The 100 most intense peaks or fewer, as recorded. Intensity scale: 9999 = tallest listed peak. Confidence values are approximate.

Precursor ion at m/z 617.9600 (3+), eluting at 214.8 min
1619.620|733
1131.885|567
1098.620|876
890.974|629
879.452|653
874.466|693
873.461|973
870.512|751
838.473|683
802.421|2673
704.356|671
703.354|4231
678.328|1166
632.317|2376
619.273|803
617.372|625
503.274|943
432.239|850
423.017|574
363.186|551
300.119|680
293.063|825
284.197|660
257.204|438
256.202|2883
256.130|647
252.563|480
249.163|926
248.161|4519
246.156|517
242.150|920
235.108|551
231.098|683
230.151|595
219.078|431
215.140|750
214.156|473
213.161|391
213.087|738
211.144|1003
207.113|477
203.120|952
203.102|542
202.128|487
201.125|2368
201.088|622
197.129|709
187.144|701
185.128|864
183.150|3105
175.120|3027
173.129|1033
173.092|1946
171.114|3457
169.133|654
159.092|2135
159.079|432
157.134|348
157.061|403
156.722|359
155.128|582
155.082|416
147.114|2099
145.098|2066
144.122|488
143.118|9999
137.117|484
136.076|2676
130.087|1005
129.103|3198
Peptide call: AVC[Carbamidomethyl]MLSN[Deamidated]TTAVAEAWAR
Confidence in the match: 0.95
Formula: C78H126N22O26S2
Matched intensity: 38%
Source protein: Tubulin alpha-1C chain (TUBA1C, Q9BQE3)
Location: 374-390
Neutral mass: 1850.858 Da
Annotated peaks: 143.118 [a2], 703.354 [y6], 171.114 [b2], 175.120 [y1], 802.421 [y7], 632.317 [y5], 159.092 [imm W], 873.461 [y8], 503.274 [y4], 242.150 [AVA internal], 432.239 [y3], 874.466 [y8 iso1], 704.356 [y6 iso1], 246.156 [y2], 144.122 [a2 iso1]

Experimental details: The sample was prepared from Homo sapiens. Recorded for this sample: method: SILAC spike-in standard, Q Exactive LC-MS/MS. Peptides were produced with trypsin as the protease. MS2 fragmentation method: HCD.